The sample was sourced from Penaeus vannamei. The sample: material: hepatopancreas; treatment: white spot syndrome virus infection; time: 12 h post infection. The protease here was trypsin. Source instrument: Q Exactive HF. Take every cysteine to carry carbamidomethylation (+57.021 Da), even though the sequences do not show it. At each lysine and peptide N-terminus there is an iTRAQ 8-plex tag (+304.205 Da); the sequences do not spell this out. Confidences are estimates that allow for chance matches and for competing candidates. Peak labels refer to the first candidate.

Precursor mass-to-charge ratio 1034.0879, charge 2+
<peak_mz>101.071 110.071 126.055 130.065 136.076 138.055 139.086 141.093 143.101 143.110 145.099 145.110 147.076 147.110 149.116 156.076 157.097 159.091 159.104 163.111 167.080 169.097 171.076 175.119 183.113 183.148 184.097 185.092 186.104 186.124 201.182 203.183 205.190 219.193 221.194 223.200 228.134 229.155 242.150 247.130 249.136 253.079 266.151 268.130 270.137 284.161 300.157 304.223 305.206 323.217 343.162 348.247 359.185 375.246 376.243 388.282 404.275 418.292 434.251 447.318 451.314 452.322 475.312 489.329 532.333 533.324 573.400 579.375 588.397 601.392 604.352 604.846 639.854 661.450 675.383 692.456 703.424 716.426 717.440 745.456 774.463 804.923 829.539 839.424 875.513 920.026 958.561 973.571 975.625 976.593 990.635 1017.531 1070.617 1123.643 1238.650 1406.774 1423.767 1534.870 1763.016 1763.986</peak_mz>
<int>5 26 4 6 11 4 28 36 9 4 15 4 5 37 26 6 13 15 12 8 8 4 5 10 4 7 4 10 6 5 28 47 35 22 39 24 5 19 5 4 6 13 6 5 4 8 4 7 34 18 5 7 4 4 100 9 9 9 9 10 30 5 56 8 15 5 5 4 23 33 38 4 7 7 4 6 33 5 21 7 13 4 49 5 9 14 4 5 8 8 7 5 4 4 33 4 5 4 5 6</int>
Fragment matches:
229.16	y2
348.25	a1
376.24	b1
447.32	a2
475.31	b2
588.40	b3
601.39	int. PAK
661.45	y3
703.42	b4
774.46	b5
829.54	y5
875.51	b6
920.03	b12++
958.56	b7-H2O
1123.64	b8
1238.65	b9
1406.77	b11
Ranked matches:
#1 AVIDATTFDPAKPI (90%)
Modifications: only the fixed ones | Molecular formula: C81[13C]14H155N21[15N]2O27 | Matched intensity: 31% | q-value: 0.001 | Protein match: Putative triacylglycerol lipase (C7M84_014708, A0A3R7PD87) | Location: 204-217 | Protein's organism: Penaeus vannamei